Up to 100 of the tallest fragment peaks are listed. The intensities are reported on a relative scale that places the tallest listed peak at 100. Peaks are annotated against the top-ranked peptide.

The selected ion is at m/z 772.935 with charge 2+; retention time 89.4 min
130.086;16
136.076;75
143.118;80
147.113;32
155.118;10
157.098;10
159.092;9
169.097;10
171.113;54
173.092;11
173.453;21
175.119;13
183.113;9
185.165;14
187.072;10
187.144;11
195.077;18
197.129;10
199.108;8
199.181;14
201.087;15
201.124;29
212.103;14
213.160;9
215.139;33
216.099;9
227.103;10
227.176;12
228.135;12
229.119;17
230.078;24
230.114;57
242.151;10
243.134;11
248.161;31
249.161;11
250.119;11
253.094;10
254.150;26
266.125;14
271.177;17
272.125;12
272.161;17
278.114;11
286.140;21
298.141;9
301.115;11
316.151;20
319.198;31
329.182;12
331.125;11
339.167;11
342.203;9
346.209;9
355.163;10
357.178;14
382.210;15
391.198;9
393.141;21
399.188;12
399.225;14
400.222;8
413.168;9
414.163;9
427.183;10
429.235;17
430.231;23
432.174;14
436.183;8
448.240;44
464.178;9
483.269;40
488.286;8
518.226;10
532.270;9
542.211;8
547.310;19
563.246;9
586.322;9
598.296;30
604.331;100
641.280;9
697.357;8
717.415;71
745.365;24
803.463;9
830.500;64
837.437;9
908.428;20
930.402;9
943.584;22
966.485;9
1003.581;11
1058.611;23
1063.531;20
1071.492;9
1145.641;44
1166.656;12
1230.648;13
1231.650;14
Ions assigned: y1 = 147.113 | y2 = 248.161 | y3 = 319.198 | y4 = 448.240 | y5 = 547.310 | y6 = 604.331 | y7 = 717.415 | y8 = 830.500 | y9 = 943.584 | y10 = 1058.611 | y11 = 1145.641 | b2 = 171.113 | b3 = 272.161 | b4 = 400.222 | y1-NH3 = 130.086 | y4-H2O = 430.231 | y6-H2O = 586.322 | b3-H2O = 254.150 | b4-H2O = 382.210 | b7-H2O = 697.357 | a2 = 143.118 | int GVE = 286.140 | int SDI-H2O = 298.141 | int SDI = 316.151 | int QSD = 331.125 | int DII = 342.203 | int GVEA = 357.178 | int IGVE = 399.225 | int SDII = 429.235 | int TQSD = 432.174
Rank 1: GLTQSDIIIGVEATK
Certainty: uncertain, 45%
Other candidates: GLTQSDLIIGVEATK, uncertain, 45%
Leucine and isoleucine cannot be told apart here.
Precursor neutral mass: 1543.855 Da

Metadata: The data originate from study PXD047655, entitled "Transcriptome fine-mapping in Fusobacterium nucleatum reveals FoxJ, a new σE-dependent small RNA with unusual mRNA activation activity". The sample analysed here came from Fusobacterium nucleatum subsp. nucleatum ATCC 23726. Digested with trypsin. MS/MS on Orbitrap Fusion, fragmentation by HCD.